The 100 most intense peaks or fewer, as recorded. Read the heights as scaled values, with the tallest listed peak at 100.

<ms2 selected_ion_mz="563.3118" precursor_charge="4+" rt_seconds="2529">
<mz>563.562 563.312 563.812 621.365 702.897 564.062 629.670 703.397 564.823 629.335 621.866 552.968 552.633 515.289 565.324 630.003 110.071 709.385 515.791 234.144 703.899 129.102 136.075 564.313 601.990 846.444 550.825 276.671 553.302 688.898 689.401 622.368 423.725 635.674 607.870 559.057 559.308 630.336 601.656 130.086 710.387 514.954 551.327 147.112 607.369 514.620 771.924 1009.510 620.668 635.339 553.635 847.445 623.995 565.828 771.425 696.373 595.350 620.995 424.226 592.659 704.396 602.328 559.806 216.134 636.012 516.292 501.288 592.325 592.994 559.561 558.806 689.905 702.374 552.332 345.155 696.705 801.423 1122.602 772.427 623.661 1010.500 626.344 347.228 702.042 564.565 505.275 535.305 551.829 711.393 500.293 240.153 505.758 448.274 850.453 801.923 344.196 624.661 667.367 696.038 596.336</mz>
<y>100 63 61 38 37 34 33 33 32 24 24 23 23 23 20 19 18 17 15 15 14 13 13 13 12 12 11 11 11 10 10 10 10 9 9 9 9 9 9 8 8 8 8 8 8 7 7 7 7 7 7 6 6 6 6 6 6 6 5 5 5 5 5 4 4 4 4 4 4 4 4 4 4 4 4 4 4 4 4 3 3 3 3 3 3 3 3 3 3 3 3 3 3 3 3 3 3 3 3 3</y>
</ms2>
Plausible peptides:
* RAPARPPPWVLYHNFTISK (confident, 99%)
Molecular formula: C107H160N30O24; Precursor error: -1.8 ppm; Backbone bonds with an ion: 11 of 18; Protein match: ATP-dependent RNA helicase homolog DQX1 (DQX1, Q8TE96); Species: Homo sapiens; Residues whose order the peaks leave open: R1-R5, P7-W9, V10-L11
Peak identities:
  563.562 prec^4 isotope
  563.312 prec^4
  563.812 prec^4 2nd isotope
  621.365 b_11^2
  702.897 b_12^2
  564.062 prec^4 3rd isotope
  703.397 b_12^2 isotope
  621.866 b_11^2 isotope
  552.968 b_14^3 isotope
  552.633 b_14^3
  515.289 b_9^2
  110.071 H immonium
  709.385 y_6
  515.791 b_9^2 isotope
  234.144 y_2
  703.899 b_12^2 2nd isotope
  129.102 y_1-18
  136.075 Y immonium
  601.990 b_15^3 isotope
  846.444 y_7
  276.671 b_5^2
  553.302 b_14^3 2nd isotope
  622.368 b_11^2 2nd isotope
  423.725 y_7^2
  635.674 b_16^3 isotope
  559.057 prec-17^4
  559.308 prec-17^4 isotope
  601.656 b_15^3
  130.086 y_1-17
  710.387 y_6 isotope
  514.954 b_13^3 isotope
  147.112 y_1
  514.620 b_13^3
  771.924 b_13^2 isotope
  1009.510 y_8
  635.339 b_16^3
  553.635 b_14^3 3rd isotope
  847.445 y_7 isotope
  771.425 b_13^2
  424.226 y_7^2 isotope
  704.396 b_12^2 3rd isotope
  602.328 b_15^3 2nd isotope
  216.134 y_2-18
  636.012 b_16^3 2nd isotope
  516.292 b_9^2 2nd isotope
  559.561 prec-17^4 2nd isotope
  558.806 prec-18^4
  702.374 b_18^3 isotope
  801.423 y_13^2
  772.427 b_13^2 2nd isotope
  347.228 y_3
  702.042 b_18^3
  535.305 b_5-17
  711.393 y_6 2nd isotope
  448.274 y_4
  801.923 y_13^2 isotope

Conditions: Sample: Homo sapiens. Peptides were produced with trypsin as the protease. Fragmented using HCD.